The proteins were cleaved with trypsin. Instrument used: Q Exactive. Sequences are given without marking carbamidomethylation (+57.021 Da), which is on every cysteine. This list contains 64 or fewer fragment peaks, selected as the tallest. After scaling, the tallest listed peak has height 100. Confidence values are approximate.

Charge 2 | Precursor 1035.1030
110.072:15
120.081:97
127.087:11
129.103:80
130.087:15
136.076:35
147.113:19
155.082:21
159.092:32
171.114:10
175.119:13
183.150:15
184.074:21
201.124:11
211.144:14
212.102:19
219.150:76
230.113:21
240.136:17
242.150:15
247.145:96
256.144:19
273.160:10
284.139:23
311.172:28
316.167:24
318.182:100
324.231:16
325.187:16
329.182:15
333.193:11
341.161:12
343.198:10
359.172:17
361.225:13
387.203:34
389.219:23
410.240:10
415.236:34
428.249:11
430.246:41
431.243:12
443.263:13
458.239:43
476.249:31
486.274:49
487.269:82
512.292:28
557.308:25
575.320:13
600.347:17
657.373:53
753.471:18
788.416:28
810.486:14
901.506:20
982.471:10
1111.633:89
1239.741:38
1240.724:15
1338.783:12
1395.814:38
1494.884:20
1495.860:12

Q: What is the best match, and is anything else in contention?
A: FVAASVVGVKPLLMGIGPWK
Confidence: 99%

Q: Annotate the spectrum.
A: y1 147.113; y2 333.193; y3 430.246; y4 487.269; y5 600.347; y6 657.373; y7 788.416; y8 901.506; y10 1111.633; y11 1239.741; y12 1338.783; y13 1395.814; y14 1494.884; b2 247.145; b3 318.182; b4 389.219; b5 476.249; b6 575.320; y1-H2O 129.103; y1-NH3 130.087; y2-NH3 316.167; b5-H2O 458.239; b6-H2O 557.308; a2 219.150; a4 361.225; GP-CO internal 127.087; GP internal 155.082; VA internal 171.114; PL-CO internal 183.150; PL internal 211.144; AAS-H2O internal 212.102; AAS internal 230.113; VAA internal 242.150; PW-CO internal 256.144; PW internal 284.139; PLL internal 324.231; GIGP internal 325.187; VAAS internal 329.182; GPW internal 341.161; SVVG internal 343.198; LLMG internal 415.236; PLLMG internal 512.292; imm(F) 120.081; imm(W) 159.092